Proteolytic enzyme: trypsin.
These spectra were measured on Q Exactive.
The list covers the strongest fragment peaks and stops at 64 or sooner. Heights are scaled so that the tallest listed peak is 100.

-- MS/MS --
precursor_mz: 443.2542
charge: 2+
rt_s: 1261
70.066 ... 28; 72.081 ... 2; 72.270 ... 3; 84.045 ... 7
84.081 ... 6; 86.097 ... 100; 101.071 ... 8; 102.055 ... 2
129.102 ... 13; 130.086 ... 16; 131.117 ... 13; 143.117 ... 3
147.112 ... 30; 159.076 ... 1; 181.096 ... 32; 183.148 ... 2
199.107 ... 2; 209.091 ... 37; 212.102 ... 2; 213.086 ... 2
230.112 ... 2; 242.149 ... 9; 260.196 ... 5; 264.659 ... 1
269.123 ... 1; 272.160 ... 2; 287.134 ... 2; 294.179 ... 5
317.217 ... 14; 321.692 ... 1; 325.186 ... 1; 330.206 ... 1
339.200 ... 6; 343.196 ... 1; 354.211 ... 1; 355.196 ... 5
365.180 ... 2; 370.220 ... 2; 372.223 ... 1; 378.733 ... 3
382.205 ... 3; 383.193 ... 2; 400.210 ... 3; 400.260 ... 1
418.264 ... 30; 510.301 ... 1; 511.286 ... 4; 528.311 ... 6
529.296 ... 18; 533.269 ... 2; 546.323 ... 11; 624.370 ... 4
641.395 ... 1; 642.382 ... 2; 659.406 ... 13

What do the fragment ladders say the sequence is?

The precursor is at m/z 443.2542, its charge is 2+, and its neutral mass is 884.494 Da.

y series from the C-terminal end, starting value H2O + H+ (19.018):
y1 147.112: +128.094 = K
y2 260.196: +113.084 = L/I
y3 317.217: +57.021 = G
y4 418.264: +101.047 = T
y5 546.323: +128.059 = Q
y6 659.406: +113.083 = L/I
Remainder from the last y ion to MH+: 226.10 = a gap that fits E + P (order open)

Sequence with mass gaps: <gap 226.10>LQTGLK. Read L as L or I.

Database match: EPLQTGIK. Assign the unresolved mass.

226.10 = EP (calculated 226.095)
Calculated mass 884.497 Da; observed 884.494 Da.

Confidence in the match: very high
Matched peaks:
86.097	imm. L/I
209.091	b2-H2O
147.112	y1
418.264	y4
70.066	imm. P
529.296	y5-NH3
130.086	y1-NH3
317.217	y3
659.406	y6
129.102	y1-H2O
546.323	y5
242.149	internal-LQ
101.071	imm. Q
84.045	imm. E-H2O
339.200	internal-PLQ
528.311	y5-H2O
84.081	imm. K-NH3
260.196	y2
378.733	y7++
642.382	y6-NH3
230.112	internal-QT
102.055	a1
287.134	internal-QTG
370.220	y7-NH3++
199.107	a2
212.102	internal-QT-H2O
272.160	internal-TGI
330.206	y6++
343.196	internal-LQT
264.659	y5-H2O++
325.186	internal-LQT-H2O
269.123	internal-QTG-H2O
641.395	y6-H2O
159.076	internal-TG
321.692	y6-NH3++